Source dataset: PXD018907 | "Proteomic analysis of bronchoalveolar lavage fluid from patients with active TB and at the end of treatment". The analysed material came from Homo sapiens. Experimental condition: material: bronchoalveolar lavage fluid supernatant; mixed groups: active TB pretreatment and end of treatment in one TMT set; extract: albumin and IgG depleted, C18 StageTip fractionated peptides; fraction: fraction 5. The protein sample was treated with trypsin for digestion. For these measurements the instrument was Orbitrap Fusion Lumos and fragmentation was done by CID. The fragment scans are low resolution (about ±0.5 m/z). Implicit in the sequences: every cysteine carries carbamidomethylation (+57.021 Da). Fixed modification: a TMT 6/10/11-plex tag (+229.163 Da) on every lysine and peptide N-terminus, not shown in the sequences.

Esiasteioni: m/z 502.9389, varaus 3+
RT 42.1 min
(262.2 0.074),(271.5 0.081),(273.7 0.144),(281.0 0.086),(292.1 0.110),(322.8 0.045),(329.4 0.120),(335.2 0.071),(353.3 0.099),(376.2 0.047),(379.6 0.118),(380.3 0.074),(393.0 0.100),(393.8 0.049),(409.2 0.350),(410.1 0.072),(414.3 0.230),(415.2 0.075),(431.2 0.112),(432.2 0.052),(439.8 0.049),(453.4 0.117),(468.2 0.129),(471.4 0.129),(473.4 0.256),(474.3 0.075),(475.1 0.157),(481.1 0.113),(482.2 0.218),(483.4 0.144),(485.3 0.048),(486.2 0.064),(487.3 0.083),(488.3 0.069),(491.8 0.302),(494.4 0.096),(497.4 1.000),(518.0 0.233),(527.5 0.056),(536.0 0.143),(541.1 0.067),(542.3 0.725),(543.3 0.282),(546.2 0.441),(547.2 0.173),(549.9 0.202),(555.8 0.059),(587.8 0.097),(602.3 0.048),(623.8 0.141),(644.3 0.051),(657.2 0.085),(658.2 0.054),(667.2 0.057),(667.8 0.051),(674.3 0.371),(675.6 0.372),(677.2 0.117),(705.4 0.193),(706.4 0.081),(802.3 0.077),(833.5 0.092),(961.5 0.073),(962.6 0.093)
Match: AIQYQQHFSR
Probability correct: 99%
Could also be: n/a
PTMs: only the fixed ones; Theoretical neutral mass: 1505.7942 Da; Precursor mass error: +0.4 ppm; Bond coverage: 7 of 9; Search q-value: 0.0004; Neutral mass: 1505.795 Da
Explained peaks:
- 262.2: y(2)
- 273.7: y(4) 2+
- 409.2: y(3)
- 410.1: y(3) isotope
- 414.3: b(2)
- 415.2: b(2) isotope
- 481.1: b(6) 2+
- 542.3: b(3)
- 543.3: b(3) isotope
- 546.2: y(4)
- 549.9: b(7) 2+
- 623.8: b(8) 2+
- 657.2: y(5)-NH3
- 674.3: y(5)
- 705.4: b(4)
- 706.4: b(4) isotope
- 802.3: y(6)
- 833.5: b(5)
- 961.5: b(6)